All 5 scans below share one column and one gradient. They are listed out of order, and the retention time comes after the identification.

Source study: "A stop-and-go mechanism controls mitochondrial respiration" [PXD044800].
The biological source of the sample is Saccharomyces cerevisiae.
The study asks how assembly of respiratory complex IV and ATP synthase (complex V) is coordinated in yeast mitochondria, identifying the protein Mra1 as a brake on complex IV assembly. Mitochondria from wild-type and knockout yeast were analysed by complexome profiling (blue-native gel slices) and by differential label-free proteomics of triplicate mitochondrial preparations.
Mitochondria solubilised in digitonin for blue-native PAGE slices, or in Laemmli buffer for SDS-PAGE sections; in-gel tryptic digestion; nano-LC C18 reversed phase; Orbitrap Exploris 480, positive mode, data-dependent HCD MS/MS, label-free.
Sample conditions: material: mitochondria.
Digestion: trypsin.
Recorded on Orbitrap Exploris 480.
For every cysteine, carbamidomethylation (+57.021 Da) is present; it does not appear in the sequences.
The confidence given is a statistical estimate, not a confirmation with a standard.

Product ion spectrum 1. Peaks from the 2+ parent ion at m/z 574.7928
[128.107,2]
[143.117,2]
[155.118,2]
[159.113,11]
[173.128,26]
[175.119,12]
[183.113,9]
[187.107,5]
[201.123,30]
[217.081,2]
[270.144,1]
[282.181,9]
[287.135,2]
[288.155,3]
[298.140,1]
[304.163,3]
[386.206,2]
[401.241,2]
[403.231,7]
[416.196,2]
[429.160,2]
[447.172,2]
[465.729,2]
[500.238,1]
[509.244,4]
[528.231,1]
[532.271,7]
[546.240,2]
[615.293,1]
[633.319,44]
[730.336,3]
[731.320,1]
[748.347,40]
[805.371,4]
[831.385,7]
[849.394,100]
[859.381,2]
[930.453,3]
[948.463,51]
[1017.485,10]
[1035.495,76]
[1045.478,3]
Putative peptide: ISVTDTEVER
Confidence: almost certain, 99%
Fragment assignments: int(SV-CO) 159.113 | a2 173.128 | y1 175.119 | b2-H2O 183.113 | int(SV) 187.107 | b2 201.123 | int(TD) 217.081 | int(SVT-H2O) 270.144 | b3-H2O 282.181 | y2-NH3 287.135 | int(SVT) 288.155 | y2 304.163 | y3-NH3 386.206 | b4 401.241 | y3 403.231 | y7-H2O 2+ 416.196 | int(TDTE) 447.172 | y8-H2O 2+ 465.729 | y9-H2O 2+ 509.244 | y4 532.271 | y5 633.319 | y6-H2O 730.336 | y6-NH3 731.320 | y6 748.347 | y7-H2O 831.385 | y7 849.394 | y8-H2O 930.453 | y8 948.463 | y9-H2O 1017.485 | y9 1035.495
Elution time: 87.6 minutes

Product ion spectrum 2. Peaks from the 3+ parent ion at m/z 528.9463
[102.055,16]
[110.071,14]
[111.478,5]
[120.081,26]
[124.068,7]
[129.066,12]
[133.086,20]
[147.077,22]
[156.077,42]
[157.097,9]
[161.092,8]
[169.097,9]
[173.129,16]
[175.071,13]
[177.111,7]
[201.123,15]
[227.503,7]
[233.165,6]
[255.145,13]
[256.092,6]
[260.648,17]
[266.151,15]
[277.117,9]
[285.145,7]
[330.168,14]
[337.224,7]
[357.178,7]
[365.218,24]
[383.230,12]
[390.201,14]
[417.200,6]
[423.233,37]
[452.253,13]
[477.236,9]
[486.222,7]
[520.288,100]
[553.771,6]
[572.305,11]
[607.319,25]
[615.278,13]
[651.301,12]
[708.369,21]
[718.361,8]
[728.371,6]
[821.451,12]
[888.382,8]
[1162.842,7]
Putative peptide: SSSIEFLLTSPPAVH
Confidence: almost certain, 99%
Fragment assignments: imm. E 102.055 | imm. H 110.071 | imm. F 120.081 | a2 147.077 | y1 156.077 | int(PA) 169.097 | int(SI-CO) 173.129 | b2 175.071 | int(SI) 201.123 | y2 255.145 | y5 2+ 260.648 | int(PPA) 266.151 | int(EF) 277.117 | int(SIE) 330.168 | b4-H2O 357.178 | int(PPAV) 365.218 | int(IEF) 390.201 | int(SSIE) 417.200 | y4 423.233 | int(SIEF) 477.236 | b5-H2O 486.222 | y5 520.288 | y6 607.319 | b6 651.301 | y7 708.369 | y8 821.451
Elution time: 124.9 minutes

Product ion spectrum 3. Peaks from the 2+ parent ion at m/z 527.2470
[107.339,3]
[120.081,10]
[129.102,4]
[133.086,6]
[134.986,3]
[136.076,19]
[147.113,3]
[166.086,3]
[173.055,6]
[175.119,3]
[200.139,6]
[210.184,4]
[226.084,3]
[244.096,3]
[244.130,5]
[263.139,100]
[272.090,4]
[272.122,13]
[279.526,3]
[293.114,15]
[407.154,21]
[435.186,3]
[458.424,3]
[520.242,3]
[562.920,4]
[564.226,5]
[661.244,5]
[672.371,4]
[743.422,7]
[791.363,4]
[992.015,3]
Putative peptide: DGVYENIPF
Confidence: almost certain, 99%
Fragment assignments: imm. F 120.081 | imm. Y 136.076 | y1 166.086 | b2 173.055 | a3 244.130 | y2 263.139 | b3 272.122 | int(YE) 293.114 | int(YEN) 407.154 | b4 435.186 | int(YENI) 520.242 | b5 564.226 | b6-NH3 661.244 | b7 791.363
Elution time: 121.8 minutes

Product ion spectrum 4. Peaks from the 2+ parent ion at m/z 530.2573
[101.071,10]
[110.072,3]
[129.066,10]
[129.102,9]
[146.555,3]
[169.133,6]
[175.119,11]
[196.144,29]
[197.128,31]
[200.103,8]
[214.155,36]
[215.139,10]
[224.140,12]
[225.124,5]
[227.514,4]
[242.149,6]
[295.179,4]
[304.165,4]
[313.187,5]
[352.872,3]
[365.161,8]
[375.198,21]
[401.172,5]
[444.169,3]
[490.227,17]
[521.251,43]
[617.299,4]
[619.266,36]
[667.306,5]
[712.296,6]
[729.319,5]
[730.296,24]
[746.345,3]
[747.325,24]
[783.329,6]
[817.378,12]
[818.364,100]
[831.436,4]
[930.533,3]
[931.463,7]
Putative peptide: QIAQQ(deam)DAER
Confidence: almost certain, 99%
Fragment assignments: a1 101.071 | y1 175.119 | int(AQ) 200.103 | a2 214.155 | b2-H2O 224.140 | b2-NH3 225.124 | b2 242.149 | b3-H2O 295.179 | y2 304.165 | b3 313.187 | y6-H2O 2+ 365.161 | y3 375.198 | y7-NH3 2+ 401.172 | int(AQQ(deam)D) 444.169 | y4 490.227 | parent-H2O 2+ 521.251 | y5 619.266 | b6-H2O 667.306 | y6-H2O 729.319 | y6-NH3 730.296 | y6 747.325 | y7 818.364
Elution time: 30.2 minutes

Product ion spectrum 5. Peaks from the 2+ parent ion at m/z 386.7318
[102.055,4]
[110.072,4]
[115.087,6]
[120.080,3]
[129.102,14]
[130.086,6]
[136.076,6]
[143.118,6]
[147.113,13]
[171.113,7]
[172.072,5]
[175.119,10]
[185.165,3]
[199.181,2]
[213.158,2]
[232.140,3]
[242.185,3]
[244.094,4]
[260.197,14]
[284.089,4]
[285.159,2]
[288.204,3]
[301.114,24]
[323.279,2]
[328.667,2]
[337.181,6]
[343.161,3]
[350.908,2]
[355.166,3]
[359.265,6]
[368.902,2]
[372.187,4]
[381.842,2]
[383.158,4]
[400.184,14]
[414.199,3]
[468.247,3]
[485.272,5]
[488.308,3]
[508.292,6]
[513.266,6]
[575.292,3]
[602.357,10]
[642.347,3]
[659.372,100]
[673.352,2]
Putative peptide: IGNEVLK
Confidence: almost certain, 99%
Fragment assignments: imm. E 102.055 | y1-H2O 129.102 | y1-NH3 130.086 | a2 143.118 | y1 147.113 | b2 171.113 | int(GN) 172.072 | int(VL-CO) 185.165 | int(VL) 213.158 | y2-H2O 242.185 | int(NE) 244.094 | y2 260.197 | b3 285.159 | int(GNE) 301.114 | int(NEV) 343.161 | y3 359.265 | int(GNEV) 400.184 | b4 414.199 | a5 485.272 | y4 488.308 | b5 513.266 | y5 602.357 | y6-NH3 642.347 | y6 659.372
Elution time: 48.1 minutes